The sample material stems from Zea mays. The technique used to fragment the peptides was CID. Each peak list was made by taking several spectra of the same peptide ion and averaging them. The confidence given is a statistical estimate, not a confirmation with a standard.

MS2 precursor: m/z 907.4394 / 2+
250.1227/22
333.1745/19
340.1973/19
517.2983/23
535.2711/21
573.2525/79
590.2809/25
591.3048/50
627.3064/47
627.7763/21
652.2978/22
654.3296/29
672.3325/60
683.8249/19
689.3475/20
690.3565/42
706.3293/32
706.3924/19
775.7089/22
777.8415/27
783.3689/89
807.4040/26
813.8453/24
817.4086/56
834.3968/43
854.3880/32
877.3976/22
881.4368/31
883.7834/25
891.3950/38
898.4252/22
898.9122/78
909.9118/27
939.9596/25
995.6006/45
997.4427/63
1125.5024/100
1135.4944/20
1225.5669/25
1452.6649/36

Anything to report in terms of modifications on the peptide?
The answer is no.

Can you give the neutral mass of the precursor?
1812.864 Da, from (m/z − 1.00728) × 2.

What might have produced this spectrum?
TFLNNVQYQDSSIER
Match confidence: confident

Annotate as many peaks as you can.
573.25 (b5-NH3) | 590.28 (b5) | 591.30 (y5) | 672.33 (b6-NH3) | 689.35 (b6) | 706.33 (y6) | 783.37 (y13(2+)) | 817.41 (b7) | 834.40 (y7) | 898.43 (precursor-H2O(2+)) | 898.91 (precursor-NH3(2+)) | 997.44 (y8) | 1125.50 (y9) | 1452.66 (y12)

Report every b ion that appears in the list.
b5, b6 and b7.